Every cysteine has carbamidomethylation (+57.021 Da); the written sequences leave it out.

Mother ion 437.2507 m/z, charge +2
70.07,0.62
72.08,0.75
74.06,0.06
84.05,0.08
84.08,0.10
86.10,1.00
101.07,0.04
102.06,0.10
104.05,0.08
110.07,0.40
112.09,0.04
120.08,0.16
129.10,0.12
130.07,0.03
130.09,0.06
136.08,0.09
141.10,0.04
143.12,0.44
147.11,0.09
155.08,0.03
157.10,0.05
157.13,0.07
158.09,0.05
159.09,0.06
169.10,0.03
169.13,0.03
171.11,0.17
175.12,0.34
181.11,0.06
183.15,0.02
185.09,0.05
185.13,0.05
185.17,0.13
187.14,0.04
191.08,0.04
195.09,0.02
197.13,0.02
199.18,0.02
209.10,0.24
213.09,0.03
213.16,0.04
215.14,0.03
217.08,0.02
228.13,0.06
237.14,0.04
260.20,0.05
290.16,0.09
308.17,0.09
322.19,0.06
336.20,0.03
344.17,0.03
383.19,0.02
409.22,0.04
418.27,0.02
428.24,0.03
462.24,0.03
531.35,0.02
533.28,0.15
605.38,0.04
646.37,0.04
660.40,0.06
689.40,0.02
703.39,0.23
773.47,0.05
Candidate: GLGLATWR - 99%
Modified residues: none | Formula: C40H64N12O10 | Mass error: +0.0 ppm | Intensity explained: 38% | Bonds covered: 5 of 7 | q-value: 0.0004 | From protein: Acetyltransferase (GNAT) family protein (SRIMR7_06550, A0ABY3YWB4) | Position in protein: 119-126 | Taxon: Streptomyces rimosus | Neutral mass: 872.487 Da | Order taken from the database: G1-L2, T6-W7
Assigned peaks:
- immonium L/I, 86.10
- a2, 143.12
- y1, 175.12
- y6, 703.39
- b2, 171.11
- y4, 533.28
- immonium T, 74.06
- immonium W, 159.09
- b3, 228.13
- y1-NH3, 158.09
- y5, 646.37
- immonium R-NH3, 112.09
- y3, 462.24
- p-H2O++, 428.24
- y2-NH3, 344.17

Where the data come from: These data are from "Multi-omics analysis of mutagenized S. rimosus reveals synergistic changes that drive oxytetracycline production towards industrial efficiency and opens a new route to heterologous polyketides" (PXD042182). The sample material stems from Streptomyces rimosus subsp. rimosus. Glass-bead lysis in ammonium bicarbonate, trifluoroethanol, DTT/iodoacetamide, trypsin digestion, SepPak cleanup; nanoLC C18 67 min gradient on Q Exactive Plus, data-dependent top 10 HCD; MaxQuant label-free quantification. Sample conditions: material: cells. The digesting enzyme was trypsin. The peak lists were processed by MaxQuant, which moves fragments of known charge to their 1+ m/z.